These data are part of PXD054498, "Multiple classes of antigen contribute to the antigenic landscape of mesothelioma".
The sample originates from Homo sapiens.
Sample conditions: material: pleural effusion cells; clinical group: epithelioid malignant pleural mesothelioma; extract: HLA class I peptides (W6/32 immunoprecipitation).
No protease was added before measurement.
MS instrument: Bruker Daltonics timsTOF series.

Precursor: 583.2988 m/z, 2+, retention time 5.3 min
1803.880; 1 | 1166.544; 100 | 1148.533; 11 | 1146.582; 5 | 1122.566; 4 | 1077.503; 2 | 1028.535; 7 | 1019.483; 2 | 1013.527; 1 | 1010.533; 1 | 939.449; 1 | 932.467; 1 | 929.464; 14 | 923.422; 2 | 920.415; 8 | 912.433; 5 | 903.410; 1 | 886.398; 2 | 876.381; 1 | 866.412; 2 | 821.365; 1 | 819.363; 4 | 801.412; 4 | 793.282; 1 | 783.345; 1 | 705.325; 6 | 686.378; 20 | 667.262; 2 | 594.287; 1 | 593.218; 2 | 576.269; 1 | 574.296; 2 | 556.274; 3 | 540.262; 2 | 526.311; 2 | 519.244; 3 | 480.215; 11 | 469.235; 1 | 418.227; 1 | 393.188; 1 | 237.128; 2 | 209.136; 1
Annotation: 209.136 is a2 | 237.128 is b2 | 480.215 is b4 | 574.296 is prec-H2O++ | 686.378 is y6 | 705.325 is b6 | 801.412 is y7 | 819.363 is b7 | 912.433 is y8-NH3 | 920.415 is b8 | 929.464 is y8 | 1010.533 is y9-H2O | 1019.483 is b9 | 1028.535 is y9
Candidates, best first: {"HVQDPQNTVK": "high"}
Molecular formula: C49H80N16O17
Theoretical neutral mass: 1164.5887 Da
Error: -4.9 ppm
Bond coverage: 8 of 9
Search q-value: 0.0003
Protein match: Integrator complex subunit 4 (INTS4, Q96HW7)
Protein positions: 853-862
Neutral mass: 1164.583 Da
Order not shown by the fragments: P5-Q6